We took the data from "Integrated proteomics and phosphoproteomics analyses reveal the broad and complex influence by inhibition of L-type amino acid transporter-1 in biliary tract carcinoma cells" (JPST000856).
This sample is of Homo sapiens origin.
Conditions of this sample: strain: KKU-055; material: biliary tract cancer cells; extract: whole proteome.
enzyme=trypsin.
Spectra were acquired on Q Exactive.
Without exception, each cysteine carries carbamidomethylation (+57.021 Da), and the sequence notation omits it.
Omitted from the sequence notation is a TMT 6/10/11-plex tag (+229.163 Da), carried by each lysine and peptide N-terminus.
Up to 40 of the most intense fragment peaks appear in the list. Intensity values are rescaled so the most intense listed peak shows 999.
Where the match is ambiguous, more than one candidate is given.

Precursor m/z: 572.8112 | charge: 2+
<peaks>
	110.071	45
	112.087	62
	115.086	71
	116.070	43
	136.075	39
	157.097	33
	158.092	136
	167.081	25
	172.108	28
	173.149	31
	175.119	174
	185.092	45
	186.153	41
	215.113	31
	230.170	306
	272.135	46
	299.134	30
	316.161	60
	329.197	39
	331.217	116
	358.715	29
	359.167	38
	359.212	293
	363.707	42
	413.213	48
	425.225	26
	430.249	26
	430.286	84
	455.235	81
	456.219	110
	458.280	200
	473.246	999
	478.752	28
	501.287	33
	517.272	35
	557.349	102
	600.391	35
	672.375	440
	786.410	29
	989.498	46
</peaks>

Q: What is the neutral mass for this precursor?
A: Evaluating 2 × (m/z − 1.00728) gives 1143.608 Da.

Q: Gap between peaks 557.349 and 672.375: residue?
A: The distance between the peaks is 115.026, which fits the residue mass of aspartate (D), 115.027.

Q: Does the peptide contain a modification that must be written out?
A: No.

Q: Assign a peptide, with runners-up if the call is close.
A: EVVDPSGGR
Confidence: 99%
Alternatives: -

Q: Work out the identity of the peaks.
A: 112.087: Imm-R-NH3 | 157.097: int. PS-CO | 158.092: y1-NH3 | 167.081: int. PS-H2O | 175.119: y1 | 185.092: int. PS | 215.113: y2-NH3 | 230.170: cleaved tag | 272.135: y3-NH3 | 299.134: int. PSGG | 331.217: a1 | 359.167: y4-NH3 | 359.212: b1 | 430.286: a2 | 455.235: y5-H2O | 456.219: y5-NH3 | 458.280: b2 | 473.246: y5 | 557.349: b3 | 672.375: b4 | 786.410: y8